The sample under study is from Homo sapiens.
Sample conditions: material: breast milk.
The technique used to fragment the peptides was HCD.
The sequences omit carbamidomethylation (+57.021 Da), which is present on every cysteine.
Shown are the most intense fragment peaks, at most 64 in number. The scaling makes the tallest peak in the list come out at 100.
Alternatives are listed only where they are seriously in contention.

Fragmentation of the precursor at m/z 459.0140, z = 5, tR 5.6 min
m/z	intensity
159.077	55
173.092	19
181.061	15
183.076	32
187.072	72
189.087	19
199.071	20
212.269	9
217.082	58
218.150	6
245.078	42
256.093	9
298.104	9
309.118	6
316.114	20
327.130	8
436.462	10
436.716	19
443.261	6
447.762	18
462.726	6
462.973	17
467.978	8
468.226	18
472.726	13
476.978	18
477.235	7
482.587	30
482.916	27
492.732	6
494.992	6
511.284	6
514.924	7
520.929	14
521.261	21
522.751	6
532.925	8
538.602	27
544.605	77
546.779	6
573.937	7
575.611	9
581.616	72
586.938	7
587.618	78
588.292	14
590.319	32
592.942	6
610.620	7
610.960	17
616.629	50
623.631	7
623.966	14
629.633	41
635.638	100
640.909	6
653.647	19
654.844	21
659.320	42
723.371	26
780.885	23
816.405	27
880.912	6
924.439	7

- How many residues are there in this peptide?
  Residues: 22.

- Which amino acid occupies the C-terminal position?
  It is lysine (K).

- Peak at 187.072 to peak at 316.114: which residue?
  Taking the difference yields 129.042, in agreement with glutamate (E), residue mass 129.043.

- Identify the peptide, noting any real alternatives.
  ADEAGSEADHEGTHSTKRGHAK
How sure: firm, 99%
Other possibilities: n/a

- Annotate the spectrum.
  218.150 → y2 +AK
511.284 → y9²⁺
590.319 → y11²⁺ +GT
654.844 → y12²⁺ +E
723.371 → y13²⁺ +H
482.587 → y13³⁺
780.885 → y14²⁺ +D
520.929 → y14³⁺
816.405 → y15²⁺ +A
544.605 → y15³⁺
587.618 → y16³⁺ +E
924.439 → y17²⁺ +S
616.629 → y17³⁺
635.638 → y18³⁺ +G
659.320 → y19³⁺ +A
187.072 → b2 +AD
316.114 → b3 +E
298.104 → b3-H2O
159.077 → a2
189.087 → ST internal
199.071 → SE-H2O internal
217.082 → SE internal
245.078 → DE internal
521.261 → y14³⁺ 13C

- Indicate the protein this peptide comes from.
  Fibrinogen alpha chain (FGA, P02671), residues 604 to 625.

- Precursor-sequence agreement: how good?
  The error is +0.6 ppm relative to the theoretical m/z of 459.0137.

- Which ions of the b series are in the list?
  b2 and b3.

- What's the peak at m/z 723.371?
  Peak m/z 723.371 -> y13²⁺: the last 13 residues (HEGTHSTKRGHAK), charge 2+.